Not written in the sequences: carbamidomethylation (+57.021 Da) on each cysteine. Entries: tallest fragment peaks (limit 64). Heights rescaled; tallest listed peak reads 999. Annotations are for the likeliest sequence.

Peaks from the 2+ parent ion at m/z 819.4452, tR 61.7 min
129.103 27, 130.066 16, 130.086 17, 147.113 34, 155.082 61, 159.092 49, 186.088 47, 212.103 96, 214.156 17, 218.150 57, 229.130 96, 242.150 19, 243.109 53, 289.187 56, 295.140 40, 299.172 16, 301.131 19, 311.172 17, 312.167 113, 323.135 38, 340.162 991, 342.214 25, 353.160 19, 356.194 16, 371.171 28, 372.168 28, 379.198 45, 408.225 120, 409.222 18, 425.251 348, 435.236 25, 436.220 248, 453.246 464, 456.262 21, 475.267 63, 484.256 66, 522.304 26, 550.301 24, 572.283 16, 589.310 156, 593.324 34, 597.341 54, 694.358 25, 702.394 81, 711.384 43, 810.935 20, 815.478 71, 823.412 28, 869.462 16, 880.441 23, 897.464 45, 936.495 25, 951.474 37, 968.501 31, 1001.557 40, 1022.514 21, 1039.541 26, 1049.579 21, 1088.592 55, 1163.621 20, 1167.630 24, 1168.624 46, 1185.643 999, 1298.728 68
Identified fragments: [(147.113, "y1+ +K"), (218.150, "y2+ +A"), (289.187, "y3+ +A"), (475.267, "y4+ +W"), (589.310, "y5+ +N"), (702.394, "y6+ +I"), (815.478, "y7+ +L"), (1001.557, "y8+ +W"), (1088.592, "y9+ +S"), (1185.643, "y10+ +P"), (593.324, "y10++"), (1298.728, "y11+ +I"), (155.082, "b2+ +PG"), (212.103, "b3+ +G"), (340.162, "b4+ +Q"), (453.246, "b5+ +I"), (550.301, "b6+ +P"), (823.412, "b8+ +SW"), (936.495, "b9+ +L"), (1049.579, "b10+ +I"), (1163.621, "b11+ +N"), (129.103, "y1-H2O+"), (130.086, "y1-NH3+"), (572.283, "y5-NH3+"), (1167.630, "y10-H2O+"), (1168.624, "y10-NH3+"), (323.135, "b4-NH3+"), (435.236, "b5-H2O+"), (436.220, "b5-NH3+"), (312.167, "a4+"), (425.251, "a5+"), (522.304, "a6+"), (810.935, "parent-NH3++"), (186.088, "internal-GQ"), (214.156, "internal-QI-CO"), (242.150, "internal-QI"), (243.109, "internal-GGQ"), (299.172, "internal-GQI"), (301.131, "internal-NW"), (353.160, "internal-PSW-H2O"), (356.194, "internal-GGQI"), (371.171, "internal-PSW"), (372.168, "internal-NWA"), (484.256, "internal-IPSW"), (597.341, "internal-PSWLI"), (711.384, "internal-PSWLIN"), (159.092, "imm(W)")]
Candidates, best first:
  PGGQIPSWLINWAAK (confident)
Monoisotopic mass: 1636.8726 Da | Error: +2.0 ppm | Backbone bonds with an ion: 13 of 14 | Organism: Homo sapiens | Precursor neutral mass: 1636.876 Da | Residues whose order the peaks leave open: P1-G2

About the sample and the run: Material from Homo sapiens was analysed. Precursors were fragmented using HCD.